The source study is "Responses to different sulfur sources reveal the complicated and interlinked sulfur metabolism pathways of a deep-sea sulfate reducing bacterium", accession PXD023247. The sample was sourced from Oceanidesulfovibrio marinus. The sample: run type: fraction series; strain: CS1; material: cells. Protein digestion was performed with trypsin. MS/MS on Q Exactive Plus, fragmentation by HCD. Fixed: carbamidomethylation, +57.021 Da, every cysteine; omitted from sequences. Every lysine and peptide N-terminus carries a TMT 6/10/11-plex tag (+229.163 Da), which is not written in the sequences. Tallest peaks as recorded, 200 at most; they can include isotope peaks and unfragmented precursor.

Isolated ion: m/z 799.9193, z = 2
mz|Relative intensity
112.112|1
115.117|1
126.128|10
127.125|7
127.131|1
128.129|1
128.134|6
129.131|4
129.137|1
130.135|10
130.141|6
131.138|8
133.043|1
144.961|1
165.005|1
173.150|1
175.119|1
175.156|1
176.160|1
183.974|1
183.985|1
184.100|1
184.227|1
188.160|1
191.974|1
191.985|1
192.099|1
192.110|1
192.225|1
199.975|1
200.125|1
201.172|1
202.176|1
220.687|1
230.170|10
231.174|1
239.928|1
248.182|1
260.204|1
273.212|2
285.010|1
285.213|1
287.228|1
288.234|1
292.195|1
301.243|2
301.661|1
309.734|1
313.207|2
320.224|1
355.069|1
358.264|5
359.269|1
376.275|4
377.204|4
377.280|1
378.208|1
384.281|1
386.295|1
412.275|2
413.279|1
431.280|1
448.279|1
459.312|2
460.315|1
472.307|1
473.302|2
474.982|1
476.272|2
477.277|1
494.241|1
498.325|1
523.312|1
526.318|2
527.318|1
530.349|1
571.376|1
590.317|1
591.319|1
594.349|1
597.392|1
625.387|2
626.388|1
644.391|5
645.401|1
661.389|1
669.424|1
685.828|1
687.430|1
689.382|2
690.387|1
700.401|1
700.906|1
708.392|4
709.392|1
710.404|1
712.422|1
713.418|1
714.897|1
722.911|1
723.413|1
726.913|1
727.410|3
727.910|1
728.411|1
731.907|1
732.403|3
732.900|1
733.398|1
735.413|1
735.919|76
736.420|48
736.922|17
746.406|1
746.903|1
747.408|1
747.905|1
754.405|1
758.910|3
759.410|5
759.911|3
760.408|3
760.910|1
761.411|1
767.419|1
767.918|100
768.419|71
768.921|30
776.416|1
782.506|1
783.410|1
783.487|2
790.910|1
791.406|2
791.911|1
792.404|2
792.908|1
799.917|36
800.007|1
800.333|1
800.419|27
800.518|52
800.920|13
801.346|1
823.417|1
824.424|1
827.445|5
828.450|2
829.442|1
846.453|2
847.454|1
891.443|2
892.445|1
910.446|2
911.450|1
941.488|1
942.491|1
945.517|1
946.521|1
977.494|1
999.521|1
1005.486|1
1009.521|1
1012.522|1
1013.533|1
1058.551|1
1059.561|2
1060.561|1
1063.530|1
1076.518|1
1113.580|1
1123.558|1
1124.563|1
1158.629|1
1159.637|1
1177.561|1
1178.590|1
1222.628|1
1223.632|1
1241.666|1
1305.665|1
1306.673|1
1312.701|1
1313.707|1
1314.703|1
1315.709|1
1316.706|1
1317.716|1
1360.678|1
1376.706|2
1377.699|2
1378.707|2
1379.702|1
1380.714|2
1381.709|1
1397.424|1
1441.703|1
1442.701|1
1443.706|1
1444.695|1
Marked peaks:
mz,ion
126.128,tag reporter
127.125,tag reporter
127.131,tag reporter
128.129,tag reporter
128.134,tag reporter
129.131,tag reporter
129.137,tag reporter
130.135,tag reporter
130.141,tag reporter
131.138,tag reporter
230.170,cleaved tag
231.174,cleaved tag iso1
358.264,y1-H2O
359.269,y1-H2O iso1
376.275,y1
377.204,b1
377.280,y1 iso1
378.208,b1 iso1
412.275,b2-CH4SO
413.279,b2-CH4SO iso1
448.279,a2
459.312,y2-CH4SO
460.315,y2-CH4SO iso1
476.272,b2
477.277,b2 iso1
523.312,y2
526.318,b3-CH4SO
527.318,b3-CH4SO iso1
530.349,y3-CH4SO
590.317,b3
591.319,b3 iso1
594.349,y3
625.387,b4-CH4SO
626.388,b4-CH4SO iso1
644.391,y4-CH4SO
661.389,a4
689.382,b4
690.387,b4 iso1
708.392,y4
709.392,y4 iso1
712.422,b5-CH4SO
767.918,prec-CH4SO^2
768.419,prec-CH4SO^2 iso1
768.921,prec-CH4SO^2 iso2
776.416,b5
790.910,prec-H2O^2
791.406,prec-NH3^2
791.911,prec-NH3^2 iso1
799.917,prec^2
800.419,prec^2 iso1
800.920,prec^2 iso2
823.417,y5
824.424,y5 iso1
827.445,b6-CH4SO
828.450,b6-CH4SO iso1
846.453,y6-CH4SO
847.454,y6-CH4SO iso1
891.443,b6
892.445,b6 iso1
910.446,y6
911.450,y6 iso1
941.488,b7-CH4SO
942.491,b7-CH4SO iso1
945.517,y7-CH4SO
946.521,y7-CH4SO iso1
977.494,a7
1005.486,b7
1009.521,y7
1012.522,b8-CH4SO
1013.533,b8-CH4SO iso1
1059.561,y8-CH4SO
1060.561,y8-CH4SO iso1
1076.518,b8
1123.558,y8
1124.563,y8 iso1
1158.629,y9-CH4SO
1159.637,y9-CH4SO iso1
1222.628,y9
1223.632,y9 iso1
Peptide candidates: {"M[Oxidation]VNVSDNAM[Oxidation]K": 0.90}
Chemical formula: C60[13C]8H117N15[15N]2O22S2 | Theoretical neutral mass: 1597.8210 Da | Share of listed intensity explained: 59% | Backbone bonds with an ion: 9 of 9 | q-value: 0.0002 | Precursor neutral mass: 1597.824 Da